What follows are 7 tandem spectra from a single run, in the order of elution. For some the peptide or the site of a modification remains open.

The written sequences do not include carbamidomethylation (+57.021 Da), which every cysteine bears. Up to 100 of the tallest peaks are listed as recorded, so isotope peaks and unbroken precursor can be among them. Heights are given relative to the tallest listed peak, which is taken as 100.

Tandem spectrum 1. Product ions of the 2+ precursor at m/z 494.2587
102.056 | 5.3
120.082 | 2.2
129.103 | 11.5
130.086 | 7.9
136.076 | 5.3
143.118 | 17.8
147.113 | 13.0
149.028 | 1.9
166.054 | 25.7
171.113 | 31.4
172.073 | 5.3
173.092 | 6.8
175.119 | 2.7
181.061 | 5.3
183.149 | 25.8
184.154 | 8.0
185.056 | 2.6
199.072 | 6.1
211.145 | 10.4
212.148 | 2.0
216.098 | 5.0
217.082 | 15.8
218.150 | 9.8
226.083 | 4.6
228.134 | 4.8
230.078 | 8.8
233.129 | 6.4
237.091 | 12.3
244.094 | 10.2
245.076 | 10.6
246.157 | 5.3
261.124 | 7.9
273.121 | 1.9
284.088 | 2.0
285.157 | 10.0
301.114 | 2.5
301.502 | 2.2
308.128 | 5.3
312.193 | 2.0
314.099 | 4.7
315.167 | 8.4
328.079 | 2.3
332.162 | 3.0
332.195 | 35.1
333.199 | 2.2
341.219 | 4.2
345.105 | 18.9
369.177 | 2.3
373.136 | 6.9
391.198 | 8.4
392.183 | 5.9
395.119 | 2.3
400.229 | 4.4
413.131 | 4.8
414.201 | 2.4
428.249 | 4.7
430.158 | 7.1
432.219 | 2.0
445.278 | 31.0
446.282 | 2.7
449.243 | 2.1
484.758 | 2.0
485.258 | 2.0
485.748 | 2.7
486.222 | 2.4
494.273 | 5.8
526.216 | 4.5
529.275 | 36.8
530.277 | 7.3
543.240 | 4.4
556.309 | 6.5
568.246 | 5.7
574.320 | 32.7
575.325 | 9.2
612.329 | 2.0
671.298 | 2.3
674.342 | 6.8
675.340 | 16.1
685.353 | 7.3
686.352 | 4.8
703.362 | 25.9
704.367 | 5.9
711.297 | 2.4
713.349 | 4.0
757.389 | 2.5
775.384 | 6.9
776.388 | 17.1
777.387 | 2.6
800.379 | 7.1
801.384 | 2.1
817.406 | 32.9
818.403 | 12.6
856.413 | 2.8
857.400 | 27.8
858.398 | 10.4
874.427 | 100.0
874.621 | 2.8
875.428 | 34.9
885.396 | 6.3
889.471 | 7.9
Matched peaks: 147.113 y1, 218.150 y2, 332.195 y3, 445.278 y4, 574.320 y5, 703.362 y6, 817.406 y7, 874.427 y8, 171.113 b2, 285.157 b3, 414.201 b4, 543.240 b5, 129.103 y1-H2O, 130.086 y1-NH3, 315.167 y3-NH3, 428.249 y4-NH3, 556.309 y5-H2O, 685.353 y6-H2O, 800.379 y7-NH3, 856.413 y8-H2O, 857.400 y8-NH3, 526.216 b5-NH3, 143.118 a2, 485.258 prec-H2O²⁺, 485.748 prec-NH3²⁺, 172.073 int. GN, 216.098 int. NE-CO, 226.083 int. NE-H2O, 228.134 int. IN, 244.094 int. NE, 301.114 int. GNE, 373.136 int. NEE, 430.158 int. GNEE, 486.222 int. NEEI, 102.056 E immonium, 333.199 y3 M+1, 446.282 y4 M+1, 575.325 y5 M+1, 686.352 y6-H2O M+1, 704.367 y6 M+1, 801.384 y7-NH3 M+1, 818.403 y7 M+1, 858.398 y8-NH3 M+1, 875.428 y8 M+1
Shortlist:
  LGNEEINAK (prob. 0.99)
Calculated mass: 986.5033 Da | Mass error: -0.4 ppm

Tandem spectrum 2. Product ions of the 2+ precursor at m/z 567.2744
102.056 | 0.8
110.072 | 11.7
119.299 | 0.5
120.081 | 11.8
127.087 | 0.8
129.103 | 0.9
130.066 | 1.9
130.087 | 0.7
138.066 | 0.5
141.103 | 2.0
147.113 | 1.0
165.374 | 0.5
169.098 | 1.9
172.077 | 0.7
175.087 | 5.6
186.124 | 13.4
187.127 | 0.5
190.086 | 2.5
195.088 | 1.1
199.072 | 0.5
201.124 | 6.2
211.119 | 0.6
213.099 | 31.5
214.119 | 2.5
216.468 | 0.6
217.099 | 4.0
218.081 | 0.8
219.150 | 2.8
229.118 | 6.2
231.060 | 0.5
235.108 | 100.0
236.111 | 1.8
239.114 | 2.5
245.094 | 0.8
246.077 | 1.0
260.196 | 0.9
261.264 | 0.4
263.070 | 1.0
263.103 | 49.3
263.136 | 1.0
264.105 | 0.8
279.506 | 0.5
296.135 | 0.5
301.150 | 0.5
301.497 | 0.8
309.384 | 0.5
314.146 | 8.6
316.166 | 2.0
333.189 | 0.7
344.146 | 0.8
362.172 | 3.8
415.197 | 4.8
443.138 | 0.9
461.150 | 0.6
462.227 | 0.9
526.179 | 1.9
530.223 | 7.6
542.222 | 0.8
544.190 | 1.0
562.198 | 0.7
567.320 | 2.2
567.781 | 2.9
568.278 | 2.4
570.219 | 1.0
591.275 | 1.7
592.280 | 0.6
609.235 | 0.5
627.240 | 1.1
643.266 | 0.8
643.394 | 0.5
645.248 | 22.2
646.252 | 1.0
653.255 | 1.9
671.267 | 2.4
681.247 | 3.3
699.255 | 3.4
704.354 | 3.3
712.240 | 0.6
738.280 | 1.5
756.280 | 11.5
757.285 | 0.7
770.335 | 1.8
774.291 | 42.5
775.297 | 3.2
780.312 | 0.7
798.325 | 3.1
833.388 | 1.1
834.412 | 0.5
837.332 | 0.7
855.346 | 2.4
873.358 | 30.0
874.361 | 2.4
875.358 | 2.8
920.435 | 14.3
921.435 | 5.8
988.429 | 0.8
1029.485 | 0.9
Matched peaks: 333.189 y3, 462.227 y4, 591.275 y5, 704.354 y6, 920.435 y8, 214.119 b2, 301.150 b3, 316.166 y3-NH3, 186.124 a2, 102.056 E immonium, 187.127 a2 M+1, 592.280 y5 M+1, 921.435 y8 M+1
Shortlist:
  NVSELEESAR (prob. 0.90)
Calculated mass: 1132.5360 Da | Mass error: -1.6 ppm

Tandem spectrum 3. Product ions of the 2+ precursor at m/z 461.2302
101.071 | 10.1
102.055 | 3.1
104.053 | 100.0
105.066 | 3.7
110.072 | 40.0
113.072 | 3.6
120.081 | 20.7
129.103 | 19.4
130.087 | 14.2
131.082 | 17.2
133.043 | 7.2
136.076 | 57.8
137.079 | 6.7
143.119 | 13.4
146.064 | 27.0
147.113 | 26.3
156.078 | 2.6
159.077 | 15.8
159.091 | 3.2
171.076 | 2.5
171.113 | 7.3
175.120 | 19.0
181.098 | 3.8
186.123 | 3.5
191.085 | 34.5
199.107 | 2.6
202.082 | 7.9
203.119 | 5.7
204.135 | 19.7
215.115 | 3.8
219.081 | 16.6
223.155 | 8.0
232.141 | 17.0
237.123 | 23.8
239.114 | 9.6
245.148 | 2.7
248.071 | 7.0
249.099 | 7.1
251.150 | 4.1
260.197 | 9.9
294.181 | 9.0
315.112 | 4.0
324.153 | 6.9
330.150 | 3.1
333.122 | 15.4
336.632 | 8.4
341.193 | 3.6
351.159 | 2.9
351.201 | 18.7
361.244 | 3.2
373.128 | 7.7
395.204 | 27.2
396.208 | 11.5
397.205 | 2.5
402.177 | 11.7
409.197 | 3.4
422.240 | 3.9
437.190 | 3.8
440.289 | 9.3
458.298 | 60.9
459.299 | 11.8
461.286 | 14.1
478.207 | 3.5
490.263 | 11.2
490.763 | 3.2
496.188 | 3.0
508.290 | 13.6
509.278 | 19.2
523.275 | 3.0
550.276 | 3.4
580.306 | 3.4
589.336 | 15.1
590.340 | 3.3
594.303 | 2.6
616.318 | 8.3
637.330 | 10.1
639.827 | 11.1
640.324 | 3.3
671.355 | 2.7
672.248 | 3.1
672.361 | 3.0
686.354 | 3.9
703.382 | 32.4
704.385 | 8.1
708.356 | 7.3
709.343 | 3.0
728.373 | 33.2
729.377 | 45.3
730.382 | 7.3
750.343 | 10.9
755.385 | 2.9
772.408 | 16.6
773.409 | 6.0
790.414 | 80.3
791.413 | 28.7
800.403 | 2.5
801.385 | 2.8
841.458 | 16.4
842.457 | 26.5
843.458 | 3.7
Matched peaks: 147.113 y1, 260.197 y2, 361.244 y3, 458.298 y4, 589.336 y5, 703.382 y6, 790.414 y7, 219.081 b2, 333.122 b3, 129.103 y1-H2O, 130.087 y1-NH3, 440.289 y4-H2O, 686.354 y6-NH3, 772.408 y7-H2O, 315.112 b3-H2O, 191.085 a2, 330.150 int. MPT, 104.053 M immonium, 459.299 y4 M+1, 590.340 y5 M+1, 704.385 y6 M+1, 773.409 y7-H2O M+1, 791.413 y7 M+1
Shortlist:
  MSNMPTIK (prob. 0.99)
Calculated mass: 920.4460 Da | Mass error: -0.1 ppm
Probable second peptide in the scan: TGNQHLGYLYGR, charge 3, m/z 460.23; its peaks: 159.077 b2, 175.120 y1, 232.141 y2, 395.204 y3, 508.290 y4, 671.355 y5, 728.373 y6, 841.458 y7

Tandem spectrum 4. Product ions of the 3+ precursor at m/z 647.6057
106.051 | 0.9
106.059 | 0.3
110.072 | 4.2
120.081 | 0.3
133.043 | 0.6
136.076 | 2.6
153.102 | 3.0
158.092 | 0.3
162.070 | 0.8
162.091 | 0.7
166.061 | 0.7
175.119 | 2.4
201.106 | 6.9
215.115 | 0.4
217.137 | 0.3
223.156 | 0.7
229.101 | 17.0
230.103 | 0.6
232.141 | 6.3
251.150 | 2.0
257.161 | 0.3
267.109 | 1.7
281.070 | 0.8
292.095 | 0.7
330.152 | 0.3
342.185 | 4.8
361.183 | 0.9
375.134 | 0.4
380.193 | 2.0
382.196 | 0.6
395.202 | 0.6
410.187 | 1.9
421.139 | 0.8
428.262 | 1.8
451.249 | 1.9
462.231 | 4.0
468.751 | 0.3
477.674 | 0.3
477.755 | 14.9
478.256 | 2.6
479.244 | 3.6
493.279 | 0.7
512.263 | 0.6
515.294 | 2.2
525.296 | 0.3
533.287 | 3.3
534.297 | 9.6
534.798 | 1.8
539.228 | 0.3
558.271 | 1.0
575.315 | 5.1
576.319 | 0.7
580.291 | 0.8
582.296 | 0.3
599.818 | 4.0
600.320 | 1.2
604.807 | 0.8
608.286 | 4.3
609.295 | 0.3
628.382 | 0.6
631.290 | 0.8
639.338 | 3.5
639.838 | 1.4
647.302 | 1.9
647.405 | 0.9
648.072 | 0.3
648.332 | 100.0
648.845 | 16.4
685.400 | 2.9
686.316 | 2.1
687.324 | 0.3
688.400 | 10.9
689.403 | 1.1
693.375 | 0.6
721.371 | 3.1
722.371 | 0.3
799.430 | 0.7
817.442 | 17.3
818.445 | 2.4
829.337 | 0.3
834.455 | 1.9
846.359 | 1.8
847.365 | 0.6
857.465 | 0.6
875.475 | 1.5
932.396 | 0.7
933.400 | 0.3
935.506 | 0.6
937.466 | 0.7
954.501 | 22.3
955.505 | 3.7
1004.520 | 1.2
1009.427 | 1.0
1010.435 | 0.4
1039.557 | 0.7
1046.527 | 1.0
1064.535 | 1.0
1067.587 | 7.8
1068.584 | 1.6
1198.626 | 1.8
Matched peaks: 175.119 y1, 395.202 y3, 558.271 y4, 686.316 y6, 846.359 y7, 1009.427 y8, 512.263 b4, 330.152 b5²⁺, 932.396 b8, 158.092 y1-NH3, 829.337 y7-NH3, 539.228 b9-H2O²⁺, 110.072 H immonium, 120.081 F immonium, 133.043 C(cam) immonium, 136.076 Y immonium, 687.324 y6 M+1, 847.365 y7 M+1, 933.400 b8 M+1, 1010.435 y8 M+1
Shortlist:
  HNLFM[+15.9949]GSEYCGAYGYR (prob. 0.80)
  HLNFM[+15.9949]GSEYCGAYGYR (prob. 0.05)
The order of two neighbouring residues is in doubt.

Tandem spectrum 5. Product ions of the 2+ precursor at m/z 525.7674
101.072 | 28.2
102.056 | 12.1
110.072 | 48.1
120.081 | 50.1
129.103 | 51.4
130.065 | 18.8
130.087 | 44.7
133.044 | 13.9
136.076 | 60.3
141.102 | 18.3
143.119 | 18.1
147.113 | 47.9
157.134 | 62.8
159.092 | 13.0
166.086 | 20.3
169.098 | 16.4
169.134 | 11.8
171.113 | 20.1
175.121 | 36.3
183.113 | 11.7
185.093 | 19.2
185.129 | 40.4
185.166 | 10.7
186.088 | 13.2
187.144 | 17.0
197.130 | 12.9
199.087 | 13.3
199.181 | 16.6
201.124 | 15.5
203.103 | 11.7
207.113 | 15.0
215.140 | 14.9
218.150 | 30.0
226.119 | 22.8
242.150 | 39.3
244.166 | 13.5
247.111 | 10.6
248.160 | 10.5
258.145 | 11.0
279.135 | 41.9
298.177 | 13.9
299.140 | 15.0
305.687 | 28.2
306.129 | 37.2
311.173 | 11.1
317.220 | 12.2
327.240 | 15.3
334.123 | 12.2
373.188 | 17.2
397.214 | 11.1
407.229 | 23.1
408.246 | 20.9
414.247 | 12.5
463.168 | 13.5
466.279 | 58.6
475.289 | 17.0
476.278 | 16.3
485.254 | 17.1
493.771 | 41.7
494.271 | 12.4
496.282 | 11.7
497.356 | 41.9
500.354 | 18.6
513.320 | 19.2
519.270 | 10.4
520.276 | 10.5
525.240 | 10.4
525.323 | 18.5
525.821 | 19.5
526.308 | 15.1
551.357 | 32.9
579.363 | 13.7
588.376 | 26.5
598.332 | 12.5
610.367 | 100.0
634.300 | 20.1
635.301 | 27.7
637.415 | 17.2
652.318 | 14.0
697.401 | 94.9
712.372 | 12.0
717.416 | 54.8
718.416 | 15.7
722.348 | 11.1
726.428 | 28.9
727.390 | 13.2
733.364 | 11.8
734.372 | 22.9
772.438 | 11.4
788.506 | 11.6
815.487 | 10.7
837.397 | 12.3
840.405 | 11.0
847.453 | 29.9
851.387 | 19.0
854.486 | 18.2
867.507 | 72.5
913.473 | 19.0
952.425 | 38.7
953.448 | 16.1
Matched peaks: 147.113 y1, 218.150 y2, 317.220 y3, 475.289 y5, 588.376 y6, 717.416 y7, 334.123 b2, 463.168 b3, 129.103 y1-H2O, 130.087 y1-NH3, 201.124 y2-NH3, 306.129 a2, 493.771 prec-CH4SO²⁺, 102.056 E immonium, 159.092 W immonium, 494.271 prec-CH4SO²⁺ M+1, 718.416 y7 M+1
Shortlist:
  M[+15.9949]WELSAVAK (prob. 0.90)
Calculated mass: 1049.5216 Da | Mass error: -1.3 ppm

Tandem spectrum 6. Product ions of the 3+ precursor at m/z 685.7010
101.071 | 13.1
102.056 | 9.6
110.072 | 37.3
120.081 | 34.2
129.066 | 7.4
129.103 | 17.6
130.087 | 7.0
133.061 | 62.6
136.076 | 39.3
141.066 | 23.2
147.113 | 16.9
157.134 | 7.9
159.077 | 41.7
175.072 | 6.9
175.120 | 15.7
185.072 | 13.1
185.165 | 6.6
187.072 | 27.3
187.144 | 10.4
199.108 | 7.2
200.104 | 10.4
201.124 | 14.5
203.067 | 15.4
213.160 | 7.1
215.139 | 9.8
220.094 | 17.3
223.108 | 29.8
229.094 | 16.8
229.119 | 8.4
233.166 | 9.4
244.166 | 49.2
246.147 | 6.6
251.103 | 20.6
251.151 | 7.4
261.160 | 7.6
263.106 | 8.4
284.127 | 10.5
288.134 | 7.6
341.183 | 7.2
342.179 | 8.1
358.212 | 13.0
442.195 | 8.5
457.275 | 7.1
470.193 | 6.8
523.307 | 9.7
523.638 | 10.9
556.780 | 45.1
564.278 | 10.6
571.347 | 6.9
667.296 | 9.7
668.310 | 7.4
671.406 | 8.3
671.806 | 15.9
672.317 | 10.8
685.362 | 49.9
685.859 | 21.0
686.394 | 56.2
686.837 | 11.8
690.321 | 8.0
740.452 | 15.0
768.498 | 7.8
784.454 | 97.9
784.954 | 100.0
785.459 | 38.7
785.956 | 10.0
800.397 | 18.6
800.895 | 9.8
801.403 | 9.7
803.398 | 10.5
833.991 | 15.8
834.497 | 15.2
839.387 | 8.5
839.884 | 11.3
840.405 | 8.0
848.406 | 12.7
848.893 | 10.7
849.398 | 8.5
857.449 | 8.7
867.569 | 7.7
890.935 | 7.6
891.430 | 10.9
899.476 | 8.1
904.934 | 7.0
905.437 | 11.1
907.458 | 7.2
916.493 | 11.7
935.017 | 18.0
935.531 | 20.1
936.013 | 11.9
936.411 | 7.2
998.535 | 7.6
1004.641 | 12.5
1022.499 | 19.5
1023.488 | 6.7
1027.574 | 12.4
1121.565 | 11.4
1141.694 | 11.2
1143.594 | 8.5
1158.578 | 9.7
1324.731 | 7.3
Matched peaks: 147.113 y1, 244.166 y2, 358.212 y3, 457.275 y4, 768.498 y7, 867.569 y8, 1141.694 y10, 571.347 y10²⁺, 671.406 y12²⁺, 784.454 y14²⁺, 833.991 y15²⁺, 935.017 y17²⁺, 187.072 b2, 129.103 y1-H2O, 130.087 y1-NH3, 341.183 y3-NH3, 470.193 b5-H2O, 159.077 a2, 564.278 int. PETVH, 102.056 E immonium, 110.072 H immonium, 784.954 y14²⁺ M+1, 785.459 y14²⁺ M+2, 785.956 y14²⁺ M+3, 834.497 y15²⁺ M+1
Shortlist:
  GEDSVPETVHHVVVIVNPK (prob. 0.99)
Calculated mass: 2054.0797 Da | Mass error: +0.7 ppm

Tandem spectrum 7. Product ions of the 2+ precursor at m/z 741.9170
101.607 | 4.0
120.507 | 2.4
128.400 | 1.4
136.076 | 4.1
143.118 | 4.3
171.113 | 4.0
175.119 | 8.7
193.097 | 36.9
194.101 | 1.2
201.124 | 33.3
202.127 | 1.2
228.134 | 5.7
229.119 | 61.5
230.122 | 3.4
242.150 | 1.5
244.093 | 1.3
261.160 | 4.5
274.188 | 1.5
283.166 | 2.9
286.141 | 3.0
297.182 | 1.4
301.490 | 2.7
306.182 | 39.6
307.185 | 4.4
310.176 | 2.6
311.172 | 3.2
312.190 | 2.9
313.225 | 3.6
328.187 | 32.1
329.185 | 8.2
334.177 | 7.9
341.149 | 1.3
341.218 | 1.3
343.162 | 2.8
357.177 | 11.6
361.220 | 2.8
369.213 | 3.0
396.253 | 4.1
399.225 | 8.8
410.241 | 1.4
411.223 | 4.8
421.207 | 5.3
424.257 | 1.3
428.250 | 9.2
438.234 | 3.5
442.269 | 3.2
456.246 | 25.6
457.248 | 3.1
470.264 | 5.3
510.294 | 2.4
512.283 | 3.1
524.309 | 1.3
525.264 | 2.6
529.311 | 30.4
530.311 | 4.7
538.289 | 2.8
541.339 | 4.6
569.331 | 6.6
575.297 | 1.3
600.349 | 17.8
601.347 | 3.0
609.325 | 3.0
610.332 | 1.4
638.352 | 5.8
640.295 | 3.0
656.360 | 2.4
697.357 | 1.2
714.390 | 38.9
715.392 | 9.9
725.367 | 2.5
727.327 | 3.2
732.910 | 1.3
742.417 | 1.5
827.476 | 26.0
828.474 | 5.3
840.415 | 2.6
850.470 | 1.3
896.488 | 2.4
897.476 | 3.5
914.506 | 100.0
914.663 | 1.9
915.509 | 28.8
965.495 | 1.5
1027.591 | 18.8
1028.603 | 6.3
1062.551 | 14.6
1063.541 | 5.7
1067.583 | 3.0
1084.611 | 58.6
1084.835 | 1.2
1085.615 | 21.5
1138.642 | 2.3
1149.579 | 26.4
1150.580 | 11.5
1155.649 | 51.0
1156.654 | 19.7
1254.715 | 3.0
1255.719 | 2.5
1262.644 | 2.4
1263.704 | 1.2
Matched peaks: 175.119 y1, 274.188 y2, 361.220 y3, 529.311 y5, 600.349 y6, 714.390 y7, 827.476 y8, 914.506 y9, 1027.591 y10, 1084.611 y11, 1155.649 y12, 1254.715 y13, 229.119 b2, 328.187 b3, 399.225 b4, 456.246 b5, 569.331 b6, 656.360 b7, 512.283 y5-NH3, 697.357 y7-NH3, 896.488 y9-H2O, 897.476 y9-NH3, 1067.583 y11-NH3, 310.176 b3-H2O, 438.234 b5-H2O, 638.352 b7-H2O, 201.124 a2, 428.250 a5, 541.339 a6, 732.910 prec-H2O²⁺, 143.118 int. VA-CO, 171.113 int. VA, 228.134 int. LN, 242.150 int. AGI, 341.218 int. LVAG, 202.127 a2 M+1, 230.122 b2 M+1, 457.248 b5 M+1, 530.311 y5 M+1, 601.347 y6 M+1, 715.392 y7 M+1, 828.474 y8 M+1, 915.509 y9 M+1, 1028.603 y10 M+1, 1085.615 y11 M+1, 1156.654 y12 M+1, 1255.719 y13 M+1
Shortlist:
  DLVAGISLNAPASVR (prob. 0.99)
Calculated mass: 1481.8202 Da | Mass error: -0.5 ppm

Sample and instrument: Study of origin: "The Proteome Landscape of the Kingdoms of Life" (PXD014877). The sample: organism: Gallus gallus; fraction: high-pH fraction 7. Digestion enzyme: trypsin. Acquisition details: instrument Q Exactive, fragmentation HCD.